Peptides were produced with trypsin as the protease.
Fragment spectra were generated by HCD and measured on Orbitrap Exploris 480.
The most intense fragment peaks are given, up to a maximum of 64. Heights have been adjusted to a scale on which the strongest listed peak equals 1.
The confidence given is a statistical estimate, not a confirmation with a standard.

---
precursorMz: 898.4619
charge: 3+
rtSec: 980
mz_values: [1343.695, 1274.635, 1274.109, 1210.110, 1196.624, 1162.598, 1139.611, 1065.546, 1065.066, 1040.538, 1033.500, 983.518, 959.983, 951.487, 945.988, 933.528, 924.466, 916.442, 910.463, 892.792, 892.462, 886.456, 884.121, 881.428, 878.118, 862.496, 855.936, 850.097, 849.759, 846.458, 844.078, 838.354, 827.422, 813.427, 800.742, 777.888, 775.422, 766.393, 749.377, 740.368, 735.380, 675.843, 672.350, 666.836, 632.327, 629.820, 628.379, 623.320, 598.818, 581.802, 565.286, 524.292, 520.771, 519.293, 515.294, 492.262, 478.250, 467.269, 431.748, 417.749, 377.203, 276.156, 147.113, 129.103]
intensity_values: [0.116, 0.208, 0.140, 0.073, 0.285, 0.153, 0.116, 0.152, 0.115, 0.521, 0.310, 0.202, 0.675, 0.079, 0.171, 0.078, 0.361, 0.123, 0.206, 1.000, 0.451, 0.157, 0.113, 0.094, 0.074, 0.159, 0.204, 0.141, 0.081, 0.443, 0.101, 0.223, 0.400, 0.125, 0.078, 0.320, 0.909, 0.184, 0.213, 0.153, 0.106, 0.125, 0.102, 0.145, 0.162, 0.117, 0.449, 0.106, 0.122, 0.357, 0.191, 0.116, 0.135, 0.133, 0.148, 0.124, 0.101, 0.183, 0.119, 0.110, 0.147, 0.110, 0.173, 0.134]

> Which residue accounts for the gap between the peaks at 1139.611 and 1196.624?
For a gap of 57.013, the match is glycine (G), with residue mass 57.021.

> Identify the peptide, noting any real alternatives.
{"KRTEIPHANDTSFGVGHAPLSTTEK": 0.99}

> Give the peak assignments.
{"892.792": "precursor-NH3+++", "775.422": "y7", "959.983": "b18++", "1040.538": "y10", "892.462": "precursor-H2O+++", "628.379": "b5", "846.458": "y8", "827.422": "b15++", "924.466": "b17++", "581.802": "b10++", "777.888": "b14++", "1033.500": "y20++", "1196.624": "y12", "749.377": "b13++", "1274.635": "y24-NH3++", "855.936": "b16++", "983.518": "y9", "565.286": "y5", "766.393": "y15++", "467.269": "b8++", "147.113": "y1", "632.327": "b11++", "862.496": "b7", "1162.598": "b10", "740.368": "b13-H2O++", "515.294": "b4", "377.203": "y3", "666.836": "b12-H2O++", "520.771": "y10++", "129.103": "y1-H2O", "675.843": "b12++", "492.262": "y9++", "916.442": "y18++", "598.818": "y12++", "431.748": "b7++", "524.292": "b9++", "1139.611": "y11", "1343.695": "y13", "276.156": "y2", "623.320": "b11-H2O++", "672.350": "y13++", "478.250": "y4", "933.528": "b8"}

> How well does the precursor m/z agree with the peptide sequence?
A theoretical m/z of 898.4596 puts the error at +2.6 ppm.

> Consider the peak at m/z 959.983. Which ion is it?
The signal at m/z 959.983 is annotated b18++: the first 18 residues (KRTEIPHANDTSFGVGHA), charge 2+.

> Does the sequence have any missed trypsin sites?
2 in total, after K1 and R2.